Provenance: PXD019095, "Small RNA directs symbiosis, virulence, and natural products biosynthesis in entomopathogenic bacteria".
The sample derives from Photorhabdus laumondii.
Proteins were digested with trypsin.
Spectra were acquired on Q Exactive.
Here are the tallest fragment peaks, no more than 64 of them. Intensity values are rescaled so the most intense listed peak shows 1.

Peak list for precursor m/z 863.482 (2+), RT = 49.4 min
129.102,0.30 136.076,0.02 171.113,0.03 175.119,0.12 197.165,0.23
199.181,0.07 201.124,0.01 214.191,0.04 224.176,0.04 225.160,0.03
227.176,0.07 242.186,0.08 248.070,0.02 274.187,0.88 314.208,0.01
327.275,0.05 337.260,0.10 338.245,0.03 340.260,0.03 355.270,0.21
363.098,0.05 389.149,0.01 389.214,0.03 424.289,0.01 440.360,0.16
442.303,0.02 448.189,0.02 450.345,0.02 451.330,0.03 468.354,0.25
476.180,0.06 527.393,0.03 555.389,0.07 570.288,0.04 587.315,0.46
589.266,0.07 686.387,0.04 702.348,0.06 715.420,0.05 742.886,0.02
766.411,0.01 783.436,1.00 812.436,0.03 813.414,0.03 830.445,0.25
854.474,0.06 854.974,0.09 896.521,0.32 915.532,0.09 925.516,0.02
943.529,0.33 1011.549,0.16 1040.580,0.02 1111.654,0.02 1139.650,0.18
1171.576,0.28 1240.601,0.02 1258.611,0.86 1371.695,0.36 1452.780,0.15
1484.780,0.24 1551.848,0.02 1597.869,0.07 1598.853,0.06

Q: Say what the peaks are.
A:
* 175.119 = y1
* 274.187 = y2
* 389.214 = y3
* 587.315 = y5
* 686.387 = y6
* 783.436 = y7
* 896.521 = y8
* 1011.549 = y9
* 1171.576 = y10
* 1258.611 = y11
* 1371.695 = y12
* 1484.780 = y13
* 742.886 = y13++
* 1597.869 = y14
* 242.186 = b2
* 355.270 = b3
* 468.354 = b4
* 555.389 = b5
* 715.420 = b6
* 830.445 = b7
* 943.529 = b8
* 1040.580 = b9
* 1139.650 = b10
* 1452.780 = b13
* 1551.848 = b14
* 570.288 = y5-NH3
* 766.411 = y7-NH3
* 1240.601 = y11-H2O
* 224.176 = b2-H2O
* 225.160 = b2-NH3
* 337.260 = b3-H2O
* 338.245 = b3-NH3
* 450.345 = b4-H2O
* 451.330 = b4-NH3
* 812.436 = b7-H2O
* 813.414 = b7-NH3
* 925.516 = b8-H2O
* 214.191 = a2
* 327.275 = a3
* 440.360 = a4
* 527.393 = a5
* 915.532 = a8
* 1111.654 = a10
* 854.474 = precursor-H2O++
* 854.974 = precursor-NH3++
* 199.181 = int(LL-CO)
* 201.124 = int(IS)
* 227.176 = int(LL)
* 248.070 = int(SC(+57.02))
* 314.208 = int(LIS)
* 340.260 = int(LLI)
* 363.098 = int(SC(+57.02)D)
* 389.149 = int(C(+57.02)DI)
* 476.180 = int(ISC(+57.02)D)
* 1598.853 = y14 iso1

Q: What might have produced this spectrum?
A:
#1 KLLISC(+57.02)DIPVPTDVR, secure

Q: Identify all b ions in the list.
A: b2, b3, b4, b5, b6, b7, b8, b9, b10, b13 and b14.